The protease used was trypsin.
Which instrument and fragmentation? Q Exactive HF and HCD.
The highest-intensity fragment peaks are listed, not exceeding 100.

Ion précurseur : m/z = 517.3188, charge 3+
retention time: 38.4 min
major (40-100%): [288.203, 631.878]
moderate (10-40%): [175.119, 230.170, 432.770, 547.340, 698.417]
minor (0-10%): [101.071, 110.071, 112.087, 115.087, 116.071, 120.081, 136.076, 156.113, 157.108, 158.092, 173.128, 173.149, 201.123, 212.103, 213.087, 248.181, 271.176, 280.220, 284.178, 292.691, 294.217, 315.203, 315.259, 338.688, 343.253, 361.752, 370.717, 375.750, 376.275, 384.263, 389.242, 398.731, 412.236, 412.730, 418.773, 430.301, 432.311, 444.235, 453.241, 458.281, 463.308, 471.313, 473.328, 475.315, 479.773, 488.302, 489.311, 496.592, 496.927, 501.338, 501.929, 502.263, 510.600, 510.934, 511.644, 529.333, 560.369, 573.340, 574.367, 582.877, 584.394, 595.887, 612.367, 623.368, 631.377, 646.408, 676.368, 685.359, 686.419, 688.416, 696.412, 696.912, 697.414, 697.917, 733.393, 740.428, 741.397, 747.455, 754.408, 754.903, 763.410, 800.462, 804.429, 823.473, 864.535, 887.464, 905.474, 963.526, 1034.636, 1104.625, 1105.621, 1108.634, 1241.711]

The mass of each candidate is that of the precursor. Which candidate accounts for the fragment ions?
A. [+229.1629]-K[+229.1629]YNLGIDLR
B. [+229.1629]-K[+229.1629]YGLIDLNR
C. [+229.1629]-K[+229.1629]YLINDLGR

A, sequence [+229.1629]-K[+229.1629]YNLGIDLR.

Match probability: 0.99
What each peak is: immonium R-NH3 112.09, immonium Y 136.08, y1-H2O 157.11, y1-NH3 158.09, y1 175.12, whole tag 230.17, y2-NH3 271.18, y2 288.20, b1(2+) 294.22, b2(2+) 375.75, b3(2+) 432.77, b4(2+) 489.31, prec-NH3(3+) 511.64, y5 573.34, b6(2+) 574.37, b7-NH3(2+) 623.37, b7(2+) 631.88, y6 686.42, b8(2+) 688.42, y7 800.46, b3 864.54, y8 963.53, b5 1034.64